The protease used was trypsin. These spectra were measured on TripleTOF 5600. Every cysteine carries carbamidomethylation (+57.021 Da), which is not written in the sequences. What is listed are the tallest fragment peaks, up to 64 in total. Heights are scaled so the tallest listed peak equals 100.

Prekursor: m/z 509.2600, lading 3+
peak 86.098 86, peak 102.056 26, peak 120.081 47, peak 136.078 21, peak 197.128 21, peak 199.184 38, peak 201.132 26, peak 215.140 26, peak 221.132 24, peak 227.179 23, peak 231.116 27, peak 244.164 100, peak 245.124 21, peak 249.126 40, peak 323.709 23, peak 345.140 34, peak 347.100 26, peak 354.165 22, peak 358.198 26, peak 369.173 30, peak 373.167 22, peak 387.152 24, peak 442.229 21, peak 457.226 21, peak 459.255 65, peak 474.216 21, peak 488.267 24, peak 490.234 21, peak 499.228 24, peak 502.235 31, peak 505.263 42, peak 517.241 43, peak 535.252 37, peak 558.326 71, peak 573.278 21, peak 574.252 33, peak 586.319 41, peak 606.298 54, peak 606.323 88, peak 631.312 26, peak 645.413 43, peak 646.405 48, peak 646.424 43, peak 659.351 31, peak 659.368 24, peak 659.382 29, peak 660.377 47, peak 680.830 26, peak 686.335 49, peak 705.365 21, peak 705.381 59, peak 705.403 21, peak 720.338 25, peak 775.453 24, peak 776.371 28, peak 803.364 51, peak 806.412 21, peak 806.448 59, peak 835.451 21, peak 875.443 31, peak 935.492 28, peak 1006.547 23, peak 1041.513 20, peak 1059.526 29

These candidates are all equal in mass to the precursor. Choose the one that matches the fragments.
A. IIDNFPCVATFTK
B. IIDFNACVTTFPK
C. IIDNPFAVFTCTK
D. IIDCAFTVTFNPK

Candidate D: IIDCAFTVTFNPK.

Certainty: firm
Fragment matches:
244.164 → y2
606.323 → y5
86.098 → imm. L/I
806.448 → y7
803.364 → b7-H2O
120.081 → imm. F
199.184 → a2
502.235 → b4
935.492 → y8-H2O
720.338 → b6
227.179 → b2
1006.547 → y9-H2O
705.403 → y6
573.278 → b5